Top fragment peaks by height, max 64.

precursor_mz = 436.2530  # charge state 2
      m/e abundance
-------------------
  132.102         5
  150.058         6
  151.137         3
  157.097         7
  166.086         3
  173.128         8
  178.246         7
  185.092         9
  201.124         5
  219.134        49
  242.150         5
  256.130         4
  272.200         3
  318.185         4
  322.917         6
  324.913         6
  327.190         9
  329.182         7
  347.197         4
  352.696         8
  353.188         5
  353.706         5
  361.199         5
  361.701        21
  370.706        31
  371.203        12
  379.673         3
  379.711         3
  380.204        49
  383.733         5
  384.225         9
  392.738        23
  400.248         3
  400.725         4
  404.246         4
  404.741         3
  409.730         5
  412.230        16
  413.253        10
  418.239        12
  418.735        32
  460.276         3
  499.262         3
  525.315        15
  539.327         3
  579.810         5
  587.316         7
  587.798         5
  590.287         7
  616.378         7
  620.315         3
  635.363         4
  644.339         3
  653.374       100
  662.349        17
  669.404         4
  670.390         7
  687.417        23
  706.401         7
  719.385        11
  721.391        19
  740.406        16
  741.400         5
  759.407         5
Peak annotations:
y1 +L 132.102
y2 +S 219.134
y3 +Q 347.197
y4 +L 460.276
y5 +R 616.378
y6 +A 687.417
y7++ +P 392.738
b2 +SP 185.092
b3 +A 256.130
b4 +R 412.230
b5 +L 525.315
b6 +Q 653.374
b6++ 327.190
b7 +S 740.406
b7++ 370.706
y2-H2O 201.124
y3-H2O 329.182
y6-H2O 669.404
y6-NH3 670.390
y7-H2O++ 383.733
y7-NH3++ 384.225
b6-H2O 635.363
b6-H2O++ 318.185
b7-H2O++ 361.701
a2 157.097
internal LQ 242.150
Candidates, best first: {"SPARLQSL": "99%"}
PTMs: none | Monoisotopic mass: 870.4923 Da | Mass error: -1.0 ppm | Bond coverage: 7 of 7 | Protein: Protein unc-13 homolog D (UNC13D, Q70J99) | Protein's organism: Homo sapiens | Observed mass: 870.491 Da | Order not fixed by the main ion series: none

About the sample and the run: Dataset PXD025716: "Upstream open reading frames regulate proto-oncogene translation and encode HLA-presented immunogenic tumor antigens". Sampled organism(s): Homo sapiens. The sample: material: CD34-enriched hematopoietic progenitor cells from mobilized blood; clinical group: benign (no hematological malignancy); extract: HLA class I peptides (W6/32 immunoaffinity); method: nano-LC-MS/MS, Orbitrap Fusion Lumos, CID, positive. The spectra come from peptides that were not subjected to protease digestion. Method used for fragmentation: CID.